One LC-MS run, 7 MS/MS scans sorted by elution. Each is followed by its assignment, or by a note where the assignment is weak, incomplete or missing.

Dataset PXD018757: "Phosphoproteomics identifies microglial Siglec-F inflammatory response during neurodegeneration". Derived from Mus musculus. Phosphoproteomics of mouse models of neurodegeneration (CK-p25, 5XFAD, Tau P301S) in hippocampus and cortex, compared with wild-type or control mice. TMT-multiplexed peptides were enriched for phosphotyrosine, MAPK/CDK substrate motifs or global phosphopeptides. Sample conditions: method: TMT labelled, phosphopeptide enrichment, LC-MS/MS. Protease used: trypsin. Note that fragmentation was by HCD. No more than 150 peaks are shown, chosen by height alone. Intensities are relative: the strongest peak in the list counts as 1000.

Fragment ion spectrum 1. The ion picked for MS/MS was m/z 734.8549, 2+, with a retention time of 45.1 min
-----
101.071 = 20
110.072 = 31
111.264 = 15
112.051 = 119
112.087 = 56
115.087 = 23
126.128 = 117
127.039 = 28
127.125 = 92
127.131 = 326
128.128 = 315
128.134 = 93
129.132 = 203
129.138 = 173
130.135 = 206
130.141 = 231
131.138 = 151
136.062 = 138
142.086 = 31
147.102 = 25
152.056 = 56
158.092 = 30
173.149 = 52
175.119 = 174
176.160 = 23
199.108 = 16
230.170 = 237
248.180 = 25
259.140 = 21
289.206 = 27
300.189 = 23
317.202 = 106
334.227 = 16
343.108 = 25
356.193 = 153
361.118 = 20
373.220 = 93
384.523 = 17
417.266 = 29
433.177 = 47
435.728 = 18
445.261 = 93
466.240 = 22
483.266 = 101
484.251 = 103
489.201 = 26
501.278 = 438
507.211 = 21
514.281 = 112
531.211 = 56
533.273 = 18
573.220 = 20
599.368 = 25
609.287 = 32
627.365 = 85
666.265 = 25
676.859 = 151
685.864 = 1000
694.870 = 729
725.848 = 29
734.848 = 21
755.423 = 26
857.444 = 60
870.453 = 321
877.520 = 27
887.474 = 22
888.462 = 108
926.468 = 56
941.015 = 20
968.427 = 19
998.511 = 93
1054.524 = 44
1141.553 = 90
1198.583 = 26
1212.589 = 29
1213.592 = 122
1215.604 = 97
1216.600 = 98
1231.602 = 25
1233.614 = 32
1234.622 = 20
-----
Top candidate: [+229.1629]-SQS[+79.9663]LQDQPTR
Reliability: confident, 99%
Modified residues: a TMT 6/10/11-plex tag on the N-terminus and phosphorylation on S3
Precursor neutral mass: 1467.695 Da
Assignments:
precursor-H3PO4^2	685.864
y4	501.278
tag reporter	127.131
b6-H3PO4	870.453
tag reporter	128.128
cleaved tag	230.170
tag reporter	130.141
tag reporter	130.135
tag reporter	129.132
y1	175.119
tag reporter	129.138
y3-NH3	356.193
tag reporter	131.138
tag reporter	126.128
b3-H3PO4	514.281
b1	317.202
y4-NH3	484.251
y4-H2O	483.266
b2	445.261
tag reporter	128.134
y3	373.220
b7-H3PO4	998.511
tag reporter	127.125
b4-H3PO4	627.365
y7	857.444
y8-H3PO4	926.468
imm(R-NH3)	112.087
y9-H3PO4	1054.524
y1-NH3	158.092
a2	417.266
precursor-H2O^2	725.848
a1	289.206
b5-H3PO4	755.423
y2-NH3	259.140
precursor^2	734.848
imm(Q)	101.071
b6	968.427
PT internal	199.108

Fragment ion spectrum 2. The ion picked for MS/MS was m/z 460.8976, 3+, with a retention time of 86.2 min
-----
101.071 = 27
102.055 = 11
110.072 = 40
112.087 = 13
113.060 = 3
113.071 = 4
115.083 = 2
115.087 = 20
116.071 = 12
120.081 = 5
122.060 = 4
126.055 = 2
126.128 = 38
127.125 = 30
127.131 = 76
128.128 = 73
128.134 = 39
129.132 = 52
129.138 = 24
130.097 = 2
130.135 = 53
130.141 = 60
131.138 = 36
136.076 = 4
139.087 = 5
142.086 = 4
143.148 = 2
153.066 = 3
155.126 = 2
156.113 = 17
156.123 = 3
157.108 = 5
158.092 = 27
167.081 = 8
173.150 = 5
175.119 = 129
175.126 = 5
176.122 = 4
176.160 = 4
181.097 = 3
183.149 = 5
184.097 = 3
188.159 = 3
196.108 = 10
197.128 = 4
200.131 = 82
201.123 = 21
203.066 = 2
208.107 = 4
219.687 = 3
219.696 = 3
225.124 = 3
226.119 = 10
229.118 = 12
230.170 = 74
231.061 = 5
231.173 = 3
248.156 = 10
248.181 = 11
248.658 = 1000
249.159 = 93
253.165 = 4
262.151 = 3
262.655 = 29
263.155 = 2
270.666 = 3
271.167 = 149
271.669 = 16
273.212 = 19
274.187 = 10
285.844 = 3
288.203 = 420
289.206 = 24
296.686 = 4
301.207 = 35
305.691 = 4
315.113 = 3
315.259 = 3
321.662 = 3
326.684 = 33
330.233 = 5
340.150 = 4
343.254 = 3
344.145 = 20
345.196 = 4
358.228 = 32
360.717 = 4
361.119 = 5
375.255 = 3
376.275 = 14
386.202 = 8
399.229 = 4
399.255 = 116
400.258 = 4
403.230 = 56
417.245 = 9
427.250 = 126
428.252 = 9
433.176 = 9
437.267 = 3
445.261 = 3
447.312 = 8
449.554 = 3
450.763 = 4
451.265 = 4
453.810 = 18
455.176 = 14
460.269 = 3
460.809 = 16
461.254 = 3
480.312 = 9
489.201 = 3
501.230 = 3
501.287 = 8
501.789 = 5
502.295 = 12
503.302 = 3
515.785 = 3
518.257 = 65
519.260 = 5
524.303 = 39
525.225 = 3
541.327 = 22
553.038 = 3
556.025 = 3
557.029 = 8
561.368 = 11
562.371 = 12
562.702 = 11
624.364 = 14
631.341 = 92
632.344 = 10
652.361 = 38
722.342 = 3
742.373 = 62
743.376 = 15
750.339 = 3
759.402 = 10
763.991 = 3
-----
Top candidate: [+229.1629]-AGS[+79.9663]PQLDDIR
Reliability: confident, 99%
Modified residues: a TMT 6/10/11-plex tag on the N-terminus and phosphorylation on S3
Precursor neutral mass: 1379.671 Da
Assignments:
y2	288.203
y1	175.119
b3-H3PO4	427.250
y5	631.341
tag reporter	127.131
cleaved tag	230.170
tag reporter	128.128
y4	518.257
y6-NH3	742.373
tag reporter	130.141
y3	403.230
tag reporter	130.135
tag reporter	129.132
b4-H3PO4	524.303
tag reporter	128.134
b5-H3PO4	652.361
tag reporter	126.128
tag reporter	131.138
b1	301.207
b2	358.228
tag reporter	127.125
y1-NH3	158.092
imm(Q)	101.071
tag reporter	129.138
y2 iso1	289.206
LDD internal	344.145
a1	273.212
y6-NH3 iso1	743.376
imm(R-NH3)	112.087
y5 iso1	632.344
y6	759.402
b3-H3PO4 iso1	428.252
y3-NH3	386.202
y4 iso1	519.260
y1-H2O	157.108
a2	330.233
y1 iso1	176.122
b5	750.339
cleaved tag iso1	231.173
b3	525.225
a5	722.342
y4-NH3	501.230

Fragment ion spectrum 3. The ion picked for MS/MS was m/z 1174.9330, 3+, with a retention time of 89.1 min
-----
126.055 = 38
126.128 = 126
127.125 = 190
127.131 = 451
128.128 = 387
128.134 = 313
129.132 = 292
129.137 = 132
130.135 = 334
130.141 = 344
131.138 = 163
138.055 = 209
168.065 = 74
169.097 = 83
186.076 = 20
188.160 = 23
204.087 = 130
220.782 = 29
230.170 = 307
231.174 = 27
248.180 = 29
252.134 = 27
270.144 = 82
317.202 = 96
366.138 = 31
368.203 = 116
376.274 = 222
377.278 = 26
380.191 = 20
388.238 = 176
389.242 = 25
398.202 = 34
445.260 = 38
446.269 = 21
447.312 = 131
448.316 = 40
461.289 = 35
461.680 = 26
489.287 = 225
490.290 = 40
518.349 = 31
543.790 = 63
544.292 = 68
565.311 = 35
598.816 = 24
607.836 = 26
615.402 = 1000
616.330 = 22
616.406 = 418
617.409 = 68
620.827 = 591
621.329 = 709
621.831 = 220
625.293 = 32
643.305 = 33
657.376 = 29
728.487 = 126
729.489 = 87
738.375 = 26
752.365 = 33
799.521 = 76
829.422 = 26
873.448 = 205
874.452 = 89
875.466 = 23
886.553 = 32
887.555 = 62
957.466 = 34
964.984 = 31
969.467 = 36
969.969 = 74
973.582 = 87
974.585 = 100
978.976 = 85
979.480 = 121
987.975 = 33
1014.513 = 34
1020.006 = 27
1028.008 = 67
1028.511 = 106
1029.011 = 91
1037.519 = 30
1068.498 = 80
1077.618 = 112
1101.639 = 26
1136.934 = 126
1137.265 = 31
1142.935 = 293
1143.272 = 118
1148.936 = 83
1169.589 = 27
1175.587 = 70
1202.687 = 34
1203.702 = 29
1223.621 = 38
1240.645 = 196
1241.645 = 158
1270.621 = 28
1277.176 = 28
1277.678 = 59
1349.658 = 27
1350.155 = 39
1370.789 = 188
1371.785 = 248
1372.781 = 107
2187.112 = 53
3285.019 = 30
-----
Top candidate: [+229.1629]-SATPATDGRAT[+79.9663]PATEESTVPATQSSALPAAK[+229.1629]
Reliability: confident, 98%
Modified residues: a TMT 6/10/11-plex tag on the N-terminus, phosphorylation on T11 and a TMT 6/10/11-plex tag on K31
Precursor neutral mass: 3521.777 Da
Assignments:
y4	615.402
b11-H3PO4^2 iso1	621.329
b11-H3PO4^2	620.827
tag reporter	127.131
y4 iso1	616.406
tag reporter	128.128
tag reporter	130.141
tag reporter	130.135
tag reporter	128.134
cleaved tag	230.170
tag reporter	129.132
y12 iso1	1371.785
b3	489.287
y1	376.274
b11-H3PO4^2 iso2	621.831
b7	873.448
b11-H3PO4	1240.645
tag reporter	127.125
y12	1370.789
b2	388.238
tag reporter	131.138
b11-H3PO4 iso1	1241.645
tag reporter	129.137
y2	447.312
y5	728.487
tag reporter	126.128
y12 iso2	1372.781
b19-H3PO4^2 iso1	1028.511
y8 iso1	974.585
b1	317.202
b19-H3PO4^2 iso2	1029.011
b7 iso1	874.452
y8	973.582
y5 iso1	729.489
PA internal	169.097
ATP internal	270.144
b19-NH3^2	1068.498
y6	799.521
y4 iso2	617.409
b9^2 iso1	544.292
b19-H3PO4^2	1028.008
b9^2	543.790
b3 iso1	490.290
y2 iso1	448.316
a3	461.289
PATQ internal	398.202
y10	1202.687
y7	886.553
y3	518.349
b5	657.376
ATP-H2O internal	252.134
cleaved tag iso1	231.174
y9	1101.639
y1 iso1	377.278
b2 iso1	389.242

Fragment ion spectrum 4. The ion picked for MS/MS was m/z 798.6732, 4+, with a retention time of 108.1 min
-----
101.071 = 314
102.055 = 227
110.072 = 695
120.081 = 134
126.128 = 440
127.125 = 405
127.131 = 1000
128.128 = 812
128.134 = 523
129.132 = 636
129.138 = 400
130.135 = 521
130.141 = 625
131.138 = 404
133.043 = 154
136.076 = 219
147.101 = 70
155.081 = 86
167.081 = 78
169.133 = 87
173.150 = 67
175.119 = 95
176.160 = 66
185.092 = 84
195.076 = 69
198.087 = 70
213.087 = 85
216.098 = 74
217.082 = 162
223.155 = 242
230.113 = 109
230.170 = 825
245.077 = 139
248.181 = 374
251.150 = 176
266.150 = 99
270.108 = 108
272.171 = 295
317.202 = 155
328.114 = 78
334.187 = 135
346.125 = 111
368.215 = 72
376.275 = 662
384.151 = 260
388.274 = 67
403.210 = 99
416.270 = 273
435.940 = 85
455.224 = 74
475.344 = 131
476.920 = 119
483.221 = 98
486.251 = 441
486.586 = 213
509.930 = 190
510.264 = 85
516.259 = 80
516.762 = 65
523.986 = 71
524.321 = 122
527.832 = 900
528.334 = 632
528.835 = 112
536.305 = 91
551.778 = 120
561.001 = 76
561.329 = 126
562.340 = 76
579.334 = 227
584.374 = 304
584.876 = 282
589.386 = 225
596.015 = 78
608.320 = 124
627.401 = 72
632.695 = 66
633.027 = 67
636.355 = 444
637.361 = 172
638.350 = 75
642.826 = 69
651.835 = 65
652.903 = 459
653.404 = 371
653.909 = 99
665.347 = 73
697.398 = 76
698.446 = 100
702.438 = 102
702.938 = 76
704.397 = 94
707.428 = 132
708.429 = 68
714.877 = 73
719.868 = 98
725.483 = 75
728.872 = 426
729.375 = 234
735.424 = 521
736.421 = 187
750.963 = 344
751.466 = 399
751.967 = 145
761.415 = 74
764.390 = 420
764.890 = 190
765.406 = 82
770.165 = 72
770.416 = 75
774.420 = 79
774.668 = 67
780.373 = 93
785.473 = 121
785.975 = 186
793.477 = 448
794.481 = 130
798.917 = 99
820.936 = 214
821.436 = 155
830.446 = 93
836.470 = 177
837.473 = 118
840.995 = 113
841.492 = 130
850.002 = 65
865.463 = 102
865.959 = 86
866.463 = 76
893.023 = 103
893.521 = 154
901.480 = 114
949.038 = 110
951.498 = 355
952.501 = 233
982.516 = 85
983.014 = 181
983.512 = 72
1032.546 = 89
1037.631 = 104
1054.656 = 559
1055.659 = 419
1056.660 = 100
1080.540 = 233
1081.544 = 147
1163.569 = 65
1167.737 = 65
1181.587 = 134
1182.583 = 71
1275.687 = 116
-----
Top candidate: [+229.1629]-SVYGVTDETQSQS[+79.9663]PVHIPSQPIRK[+229.1629]
Reliability: probable, 95%
Modified residues: a TMT 6/10/11-plex tag on the N-terminus, phosphorylation on S13 and a TMT 6/10/11-plex tag on K24
Precursor neutral mass: 3190.664 Da
Assignments:
tag reporter	127.131
y7^2	527.832
cleaved tag	230.170
tag reporter	128.128
imm(H)	110.072
y1	376.275
tag reporter	129.132
y7^2 iso1	528.334
tag reporter	130.141
y7	1054.656
tag reporter	128.134
b5	735.424
tag reporter	130.135
y9^2	652.903
b4	636.355
tag reporter	126.128
y7 iso1	1055.659
tag reporter	127.125
tag reporter	131.138
tag reporter	129.138
y11^2 iso1	751.466
y9^2 iso1	653.404
b7	951.498
y11^2	750.963
imm(Q)	101.071
y8^2	584.374
y8^2 iso1	584.876
b2	416.270
HI-CO internal	223.155
b8	1080.540
b7 iso1	952.501
b3	579.334
imm(E)	102.055
imm(Y)	136.076
b5 iso1	736.421
y12-H3PO4^2 iso1	785.975
b6	836.470
HI internal	251.150
b4 iso1	637.361
TD internal	217.082
b1	317.202
y14-H3PO4^2 iso1	893.521
b8 iso1	1081.544
y11^2 iso2	751.967
DE internal	245.077
PVH internal	334.187
b9	1181.587
a5	707.428
y12-H3PO4^2	785.473
b6 iso1	837.473
y7^2 iso2	528.835
TDE internal	346.125
TQ internal	230.113
y7-NH3	1037.631
y14-H3PO4^2	893.023
y10^2	702.438
y7 iso2	1056.660
y9^2 iso2	653.909
PS internal	185.092
TDE-H2O internal	328.114
PS-H2O internal	167.081
y10^2 iso1	702.938
y4-NH3	725.483
QS internal	216.098
b9 iso1	1182.583
QS-H2O internal	198.087
a5 iso1	708.429
a2	388.274
b9-H2O	1163.569
y8	1167.737

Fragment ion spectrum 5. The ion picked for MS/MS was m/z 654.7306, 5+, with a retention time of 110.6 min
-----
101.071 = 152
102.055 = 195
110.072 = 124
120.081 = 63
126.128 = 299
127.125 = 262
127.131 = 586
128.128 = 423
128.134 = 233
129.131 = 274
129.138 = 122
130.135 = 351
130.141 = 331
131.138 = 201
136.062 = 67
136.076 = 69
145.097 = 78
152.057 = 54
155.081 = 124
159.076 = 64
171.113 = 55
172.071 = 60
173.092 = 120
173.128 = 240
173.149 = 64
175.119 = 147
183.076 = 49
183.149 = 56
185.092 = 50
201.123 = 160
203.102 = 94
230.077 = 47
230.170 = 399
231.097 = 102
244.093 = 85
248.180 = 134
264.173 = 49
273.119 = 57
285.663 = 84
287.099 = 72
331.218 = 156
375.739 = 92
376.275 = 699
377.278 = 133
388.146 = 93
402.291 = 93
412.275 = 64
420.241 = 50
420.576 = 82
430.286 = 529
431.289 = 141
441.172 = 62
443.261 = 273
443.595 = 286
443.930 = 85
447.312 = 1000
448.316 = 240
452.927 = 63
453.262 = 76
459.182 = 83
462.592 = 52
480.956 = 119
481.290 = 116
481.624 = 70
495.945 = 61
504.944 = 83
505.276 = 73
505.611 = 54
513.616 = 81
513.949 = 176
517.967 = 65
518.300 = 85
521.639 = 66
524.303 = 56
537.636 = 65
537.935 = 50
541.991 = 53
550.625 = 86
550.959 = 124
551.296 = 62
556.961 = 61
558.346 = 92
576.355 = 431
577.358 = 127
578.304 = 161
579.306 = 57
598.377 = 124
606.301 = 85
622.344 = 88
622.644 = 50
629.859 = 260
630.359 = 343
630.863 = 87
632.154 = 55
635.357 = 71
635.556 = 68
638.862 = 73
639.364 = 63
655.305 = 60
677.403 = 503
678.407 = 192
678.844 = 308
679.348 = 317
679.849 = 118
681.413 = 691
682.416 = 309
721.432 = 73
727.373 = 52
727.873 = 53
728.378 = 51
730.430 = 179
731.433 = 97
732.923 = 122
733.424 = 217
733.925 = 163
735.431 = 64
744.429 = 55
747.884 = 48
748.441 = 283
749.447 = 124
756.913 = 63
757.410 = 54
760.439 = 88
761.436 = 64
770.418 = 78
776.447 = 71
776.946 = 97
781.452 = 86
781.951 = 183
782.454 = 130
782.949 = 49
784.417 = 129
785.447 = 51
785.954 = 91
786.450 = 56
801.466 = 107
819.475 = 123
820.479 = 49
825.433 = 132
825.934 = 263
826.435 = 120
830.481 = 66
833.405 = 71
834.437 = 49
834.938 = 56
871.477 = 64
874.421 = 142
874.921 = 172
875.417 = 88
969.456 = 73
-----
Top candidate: [+229.1629]-TVPAT[+79.9663]PPRTGS[+79.9663]PLTVATGNDQAATEAK[+229.1629]
Reliability: likely, 65%
Other candidates: [+229.1629]-TVPAT[+79.9663]PPRTGSPLT[+79.9663]VATGNDQAATEAK[+229.1629], unlikely, 5%
Precursor neutral mass: 3268.617 Da
Assignments (first sequence):
y2	447.312
y1	376.275
b5-H3PO4	681.413
tag reporter	127.131
b2	430.286
y4	677.403
y3	576.355
tag reporter	128.128
cleaved tag	230.170
tag reporter	130.135
tag reporter	130.141
b11-H3PO4^2 iso1	679.348
b5-H3PO4 iso1	682.416
b11-H3PO4^2	678.844
tag reporter	126.128
y5	748.441
tag reporter	129.131
tag reporter	127.125
y2 iso1	448.316
tag reporter	128.134
tag reporter	131.138
imm(E)	102.055
y4 iso1	678.407
y5-H2O	730.430
b14-NH3^2	874.921
b1	331.218
imm(Q)	101.071
b14-H2O^2	874.421
b2 iso1	431.289
y1 iso1	377.278
y3 iso1	577.358
y5 iso1	749.447
b4	598.377
y6	819.475
tag reporter	129.138
b11-H3PO4^2 iso2	679.849
y6-H2O	801.466
y5-H2O iso1	731.433
TGND internal	388.146
a2	402.291
y3-H2O	558.346
b14-NH3^2 iso1	875.417
GND internal	287.099
b2-H2O	412.275
TGN internal	273.119
b14-H3PO4^2 iso1	834.938
b12-H3PO4^2 iso1	727.873
b12-H3PO4^2	727.373
b12-H3PO4^2 iso2	728.378
y6 iso1	820.479
b14-H3PO4^2	834.437

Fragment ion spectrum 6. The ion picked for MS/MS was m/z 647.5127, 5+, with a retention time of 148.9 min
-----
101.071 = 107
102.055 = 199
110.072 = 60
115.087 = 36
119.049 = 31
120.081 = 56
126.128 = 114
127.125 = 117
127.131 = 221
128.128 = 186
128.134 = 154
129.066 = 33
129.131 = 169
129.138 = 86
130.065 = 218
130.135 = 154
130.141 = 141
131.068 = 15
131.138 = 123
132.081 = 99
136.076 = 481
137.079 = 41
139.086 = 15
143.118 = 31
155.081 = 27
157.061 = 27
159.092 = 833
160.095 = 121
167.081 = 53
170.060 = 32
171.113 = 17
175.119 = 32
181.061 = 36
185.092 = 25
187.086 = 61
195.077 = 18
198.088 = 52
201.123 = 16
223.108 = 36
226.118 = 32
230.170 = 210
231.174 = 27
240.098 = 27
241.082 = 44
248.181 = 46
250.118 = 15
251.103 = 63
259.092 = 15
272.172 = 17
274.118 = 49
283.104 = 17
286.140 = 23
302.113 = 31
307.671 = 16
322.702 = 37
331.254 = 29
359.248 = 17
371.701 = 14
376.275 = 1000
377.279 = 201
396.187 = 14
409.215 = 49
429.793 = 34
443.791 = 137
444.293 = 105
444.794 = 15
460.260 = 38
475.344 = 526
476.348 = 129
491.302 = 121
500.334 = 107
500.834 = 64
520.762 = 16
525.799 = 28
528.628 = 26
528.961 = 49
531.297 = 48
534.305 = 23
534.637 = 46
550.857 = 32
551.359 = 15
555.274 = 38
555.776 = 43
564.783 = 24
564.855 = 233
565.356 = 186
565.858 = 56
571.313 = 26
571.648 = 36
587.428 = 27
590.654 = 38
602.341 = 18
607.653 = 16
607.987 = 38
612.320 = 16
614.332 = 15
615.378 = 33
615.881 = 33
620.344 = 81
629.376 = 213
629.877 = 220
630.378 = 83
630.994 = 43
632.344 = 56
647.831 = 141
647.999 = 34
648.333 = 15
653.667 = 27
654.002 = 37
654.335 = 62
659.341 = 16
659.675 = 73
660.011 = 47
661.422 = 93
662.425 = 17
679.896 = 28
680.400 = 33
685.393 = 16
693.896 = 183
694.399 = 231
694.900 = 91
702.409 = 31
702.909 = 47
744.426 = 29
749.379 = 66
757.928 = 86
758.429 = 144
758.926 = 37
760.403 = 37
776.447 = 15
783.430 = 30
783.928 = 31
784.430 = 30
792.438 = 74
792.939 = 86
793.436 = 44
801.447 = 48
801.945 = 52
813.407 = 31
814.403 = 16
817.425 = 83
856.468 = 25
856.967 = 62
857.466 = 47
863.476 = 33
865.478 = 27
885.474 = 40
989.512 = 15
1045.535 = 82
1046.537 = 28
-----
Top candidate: [+229.1629]-K[+229.1629]VAELEEEQS[+79.9663]QGSS[+79.9663]SYSDWVK[+229.1629]
Reliability: unlikely, 15%
Other candidates: [+229.1629]-K[+229.1629]VAELEEEQS[+79.9663]QGSSSY[+79.9663]SDWVK[+229.1629], unlikely, 10%; [+229.1629]-K[+229.1629]VAELEEEQS[+79.9663]QGSSS[+79.9663]YSDWVK[+229.1629], unlikely, 10%; [+229.1629]-K[+229.1629]VAELEEEQS[+79.9663]QGS[+79.9663]SSYSDWVK[+229.1629], unlikely, 10%
Precursor neutral mass: 3232.527 Da
Assignments (first sequence):
y1	376.275
imm(W)	159.092
y2	475.344
imm(Y)	136.076
b6^2	564.855
b8^2 iso1	694.399
tag reporter	127.131
b7^2 iso1	629.877
b7^2	629.376
cleaved tag	230.170
y1 iso1	377.279
imm(E)	102.055
b6^2 iso1	565.356
tag reporter	128.128
b8^2	693.896
tag reporter	129.131
tag reporter	130.135
tag reporter	128.134
b9^2 iso1	758.429
tag reporter	130.141
b4^2	443.791
y2 iso1	476.348
tag reporter	131.138
imm(W) iso1	160.095
tag reporter	127.125
tag reporter	126.128
b5^2	500.334
imm(Q)	101.071
b4^2 iso1	444.293
y3	661.422
b8^2 iso2	694.900
b10-H3PO4^2 iso1	792.939
b9^2	757.928
tag reporter	129.138
b7^2 iso2	630.378
b10-H3PO4^2	792.438
b5^2 iso1	500.834
SY internal	251.103
b6^2 iso2	565.858
DW-CO internal	274.118
EE-H2O internal	241.082
b10-H3PO4^2 iso2	793.436
imm(Y) iso1	137.079
y3-NH3^2	322.702
b9^2 iso2	758.926
SY-CO internal	223.108
y5	863.476
VA-CO internal	143.118
DW internal	302.113
cleaved tag iso1	231.174
b1	587.428
b11-H3PO4^2	856.468
y3 iso1	662.425
y1-NH3	359.248
VA internal	171.113
EE internal	259.092
y4	776.447
b4^2 iso2	444.794

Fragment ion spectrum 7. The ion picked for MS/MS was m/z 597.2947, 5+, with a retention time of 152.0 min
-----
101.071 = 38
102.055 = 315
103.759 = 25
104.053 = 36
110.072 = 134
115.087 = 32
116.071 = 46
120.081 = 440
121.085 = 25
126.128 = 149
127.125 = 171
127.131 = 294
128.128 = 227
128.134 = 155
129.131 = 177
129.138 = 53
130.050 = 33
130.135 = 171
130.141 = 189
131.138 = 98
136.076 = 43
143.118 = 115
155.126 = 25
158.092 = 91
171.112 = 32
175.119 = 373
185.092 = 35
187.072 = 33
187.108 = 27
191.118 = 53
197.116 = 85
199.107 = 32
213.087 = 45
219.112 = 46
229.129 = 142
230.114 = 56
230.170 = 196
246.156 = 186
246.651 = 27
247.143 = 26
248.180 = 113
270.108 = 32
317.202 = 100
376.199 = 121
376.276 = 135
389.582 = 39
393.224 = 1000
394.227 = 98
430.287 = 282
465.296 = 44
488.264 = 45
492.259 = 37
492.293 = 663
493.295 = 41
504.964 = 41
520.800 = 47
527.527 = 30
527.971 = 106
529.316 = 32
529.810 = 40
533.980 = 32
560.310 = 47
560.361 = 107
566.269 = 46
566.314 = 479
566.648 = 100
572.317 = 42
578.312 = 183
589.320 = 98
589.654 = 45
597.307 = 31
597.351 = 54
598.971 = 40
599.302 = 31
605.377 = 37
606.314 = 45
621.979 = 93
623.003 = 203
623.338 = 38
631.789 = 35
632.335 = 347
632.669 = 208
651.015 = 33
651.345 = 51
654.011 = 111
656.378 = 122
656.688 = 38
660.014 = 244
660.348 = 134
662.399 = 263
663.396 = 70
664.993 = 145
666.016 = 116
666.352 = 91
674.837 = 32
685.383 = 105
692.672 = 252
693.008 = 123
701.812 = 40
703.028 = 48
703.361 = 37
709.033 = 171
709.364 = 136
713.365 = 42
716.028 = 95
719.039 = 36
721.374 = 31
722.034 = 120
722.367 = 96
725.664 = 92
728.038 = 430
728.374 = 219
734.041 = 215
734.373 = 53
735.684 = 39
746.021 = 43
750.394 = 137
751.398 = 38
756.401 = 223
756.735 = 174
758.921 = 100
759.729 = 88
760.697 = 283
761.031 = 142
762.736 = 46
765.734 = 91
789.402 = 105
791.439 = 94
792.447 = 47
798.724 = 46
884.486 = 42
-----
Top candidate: [+229.1629]-SLPELDRDK[+229.1629]SDS[+79.9663]ET[+79.9663]EGLVFAR
Reliability: possible, 55%
Other candidates: [+229.1629]-SLPELDRDK[+229.1629]S[+79.9663]DS[+79.9663]ETEGLVFAR, unlikely, 25%; [+229.1629]-SLPELDRDK[+229.1629]S[+79.9663]DSET[+79.9663]EGLVFAR, unlikely, 20%
Precursor neutral mass: 2981.437 Da
Assignments (first sequence):
y3	393.224
y4	492.293
imm(F)	120.081
y1	175.119
imm(E)	102.055
tag reporter	127.131
b2	430.287
y6	662.399
tag reporter	128.128
cleaved tag	230.170
tag reporter	130.141
y2	246.156
b8^2	578.312
tag reporter	129.131
tag reporter	127.125
tag reporter	130.135
tag reporter	128.134
tag reporter	126.128
y2-NH3	229.129
b4	656.378
y3-NH3	376.199
b1	317.202
y3 iso1	394.227
tag reporter	131.138
y7	791.439
y1-NH3	158.092
y3^2	197.116
y6 iso1	663.396
tag reporter	129.138
y7 iso1	792.447
b7^2	520.800
b6	884.486
b11^3	572.317
b9^3	504.964
y4 iso1	493.295
y5	605.377
b10^3	533.980
y4^2	246.651
imm(F) iso1	121.085